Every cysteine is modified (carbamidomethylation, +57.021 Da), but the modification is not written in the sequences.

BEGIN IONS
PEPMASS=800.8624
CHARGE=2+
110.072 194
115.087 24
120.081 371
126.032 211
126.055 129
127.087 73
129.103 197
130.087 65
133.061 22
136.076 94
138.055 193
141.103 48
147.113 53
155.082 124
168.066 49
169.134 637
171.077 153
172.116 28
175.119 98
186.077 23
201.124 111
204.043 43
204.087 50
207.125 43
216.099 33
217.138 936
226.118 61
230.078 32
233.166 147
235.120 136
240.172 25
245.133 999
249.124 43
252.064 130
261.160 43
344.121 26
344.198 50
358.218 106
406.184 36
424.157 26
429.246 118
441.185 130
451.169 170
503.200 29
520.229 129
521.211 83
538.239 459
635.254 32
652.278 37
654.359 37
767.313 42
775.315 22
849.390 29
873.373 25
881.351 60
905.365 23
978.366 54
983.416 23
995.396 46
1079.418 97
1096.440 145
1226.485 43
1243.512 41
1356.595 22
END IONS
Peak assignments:
133.061  y1
441.185  y4
538.239  y5
652.278  y6
767.313  y7
881.351  y8
995.396  y9
1096.440  y10
1243.512  y11
1356.595  y12
245.133  b2
358.218  b3
230.078  y2-NH3
424.157  y4-NH3
521.211  y5-NH3
635.254  y6-NH3
978.366  y9-NH3
1079.418  y10-NH3
1226.485  y11-NH3
217.138  a2
207.125  internal PH-CO
216.099  internal TN
233.166  internal LF-CO
235.120  internal PH
249.124  internal FT
261.160  internal LF
344.121  internal NND
406.184  internal NPHG
110.072  imm. H
120.081  imm. F
Peptide call: IMLFTNNDNPHGNN
Confidence: 99%
Chemical formula: C67H101N21O23S; Calculated monoisotopic mass: 1599.7100 Da; Precursor error: +0.2 ppm; Explained intensity: 58%; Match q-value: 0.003; Source protein: Ku domain-containing protein (A0A913WWF0); Neutral mass: 1599.710 Da; Termini: one end was not made by the enzyme; Residues the ladder does not order: I1-M2, H11-N13

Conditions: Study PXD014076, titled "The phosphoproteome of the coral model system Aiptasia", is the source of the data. The sample is from Exaiptasia diaphana. Sample conditions: material: whole anemones; extract: TiO2 phosphopeptide enrichment after high pH fractionation. The digestion used trypsin. Fragments with a clear isotope pattern were recalculated as singly charged ions.